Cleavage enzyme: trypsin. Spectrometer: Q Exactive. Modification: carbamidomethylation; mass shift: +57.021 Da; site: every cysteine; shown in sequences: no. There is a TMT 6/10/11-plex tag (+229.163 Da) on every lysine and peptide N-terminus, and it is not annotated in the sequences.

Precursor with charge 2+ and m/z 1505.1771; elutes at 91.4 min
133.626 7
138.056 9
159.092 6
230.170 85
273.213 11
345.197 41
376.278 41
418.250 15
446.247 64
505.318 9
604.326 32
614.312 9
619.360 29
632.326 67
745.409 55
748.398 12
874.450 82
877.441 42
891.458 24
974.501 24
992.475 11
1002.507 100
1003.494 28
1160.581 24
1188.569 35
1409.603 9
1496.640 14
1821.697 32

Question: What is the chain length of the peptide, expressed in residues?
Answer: It has 20 residues.

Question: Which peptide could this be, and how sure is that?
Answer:
- DTWLEQWPEADECQDEENEK (confidence 0.99)

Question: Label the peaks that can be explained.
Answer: y1+ 376.278, y2+ 505.318, y3+ 619.360, y4+ 748.398, y5+ 877.441, y6+ 992.475, y9+ 1409.603, b1+ 345.197, b2+ 446.247, b3+ 632.326, b4+ 745.409, b5+ 874.450, b6+ 1002.507, b3-H2O+ 614.312, a2+ 418.250, a3+ 604.326, immonium W 159.092, intact tag 230.170

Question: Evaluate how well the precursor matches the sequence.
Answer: Error +0.3 ppm vs. calculated m/z 1505.1767.

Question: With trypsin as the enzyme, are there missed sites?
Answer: No missed sites.